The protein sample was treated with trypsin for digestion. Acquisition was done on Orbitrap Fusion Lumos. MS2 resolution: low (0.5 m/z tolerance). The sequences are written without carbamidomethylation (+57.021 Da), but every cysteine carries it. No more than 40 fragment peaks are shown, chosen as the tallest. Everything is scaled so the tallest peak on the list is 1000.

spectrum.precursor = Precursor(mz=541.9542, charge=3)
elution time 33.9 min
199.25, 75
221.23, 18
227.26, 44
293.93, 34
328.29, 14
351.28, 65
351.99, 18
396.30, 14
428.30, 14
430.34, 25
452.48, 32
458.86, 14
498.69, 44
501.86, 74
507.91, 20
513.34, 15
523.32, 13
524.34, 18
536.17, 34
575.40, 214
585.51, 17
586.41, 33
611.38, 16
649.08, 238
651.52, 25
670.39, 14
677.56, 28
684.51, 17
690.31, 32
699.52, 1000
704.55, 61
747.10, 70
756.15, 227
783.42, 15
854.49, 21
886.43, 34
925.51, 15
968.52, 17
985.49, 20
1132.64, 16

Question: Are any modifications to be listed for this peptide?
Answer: The answer is no.

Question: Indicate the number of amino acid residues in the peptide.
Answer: Residues: 14.

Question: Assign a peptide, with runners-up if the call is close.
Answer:
1. ILTFFVSDDRPSAR | 0.99

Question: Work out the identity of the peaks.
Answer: 199.25 -> a(2), 227.26 -> b(2), 293.93 -> y(5)++, 351.28 -> y(6)++, 430.34 -> y(4), 452.48 -> y(8)++, 501.86 -> y(9)++, 536.17 -> prec-H2O+++, 575.40 -> y(10)++, 586.41 -> y(5), 649.08 -> y(11)++, 699.52 -> y(12)++, 747.10 -> y(13)-H2O++, 756.15 -> y(13)++, 886.43 -> y(8)-NH3, 985.49 -> y(9)-NH3

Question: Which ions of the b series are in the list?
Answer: b2.

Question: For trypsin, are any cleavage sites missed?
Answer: None.

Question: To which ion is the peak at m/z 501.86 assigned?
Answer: The ion at m/z 501.86 is y(9)++, corresponding to the last 9 residues (VSDDRPSAR), charge 2+.

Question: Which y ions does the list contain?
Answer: y4, y5, y6, y8, y9, y10, y11, y12 and y13.